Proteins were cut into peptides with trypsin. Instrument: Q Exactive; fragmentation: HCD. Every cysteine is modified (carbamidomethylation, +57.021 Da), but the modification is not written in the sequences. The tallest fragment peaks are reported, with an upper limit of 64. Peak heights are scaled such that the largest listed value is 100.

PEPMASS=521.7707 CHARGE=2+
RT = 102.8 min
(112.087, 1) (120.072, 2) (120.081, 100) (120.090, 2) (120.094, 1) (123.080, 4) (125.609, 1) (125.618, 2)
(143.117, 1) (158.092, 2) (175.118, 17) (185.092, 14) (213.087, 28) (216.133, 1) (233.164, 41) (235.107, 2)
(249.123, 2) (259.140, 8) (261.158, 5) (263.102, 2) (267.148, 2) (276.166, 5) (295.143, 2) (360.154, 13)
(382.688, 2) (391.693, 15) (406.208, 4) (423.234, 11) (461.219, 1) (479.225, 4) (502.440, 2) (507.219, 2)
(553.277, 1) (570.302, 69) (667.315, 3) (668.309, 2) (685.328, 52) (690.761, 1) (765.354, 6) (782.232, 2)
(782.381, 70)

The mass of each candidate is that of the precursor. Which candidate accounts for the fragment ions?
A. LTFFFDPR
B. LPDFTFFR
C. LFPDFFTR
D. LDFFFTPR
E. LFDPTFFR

C, that is, LFPDFFTR. b and y ions matched in the spectrum: 1 for A, 2 for B, 8 for C, 1 for D and 5 for E.

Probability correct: 0.99
Annotation: 120.081 = Imm-F; 782.381 = y6; 570.302 = y4; 685.328 = y5; 233.164 = a2; 213.087 = internal PD; 175.118 = y1; 391.693 = y6++; 185.092 = internal PD-CO; 360.154 = internal FPD; 423.234 = y3; 259.140 = y2-NH3; 765.354 = y6-NH3; 276.166 = y2; 261.158 = b2; 406.208 = y3-NH3; 667.315 = y5-H2O; 507.219 = internal FPDF; 235.107 = internal DF-CO; 158.092 = y1-NH3; 267.148 = internal FF-CO; 382.688 = y6-H2O++; 263.102 = internal DF; 249.123 = internal FT; 295.143 = internal FF; 553.277 = y4-NH3; 112.087 = Imm-R-NH3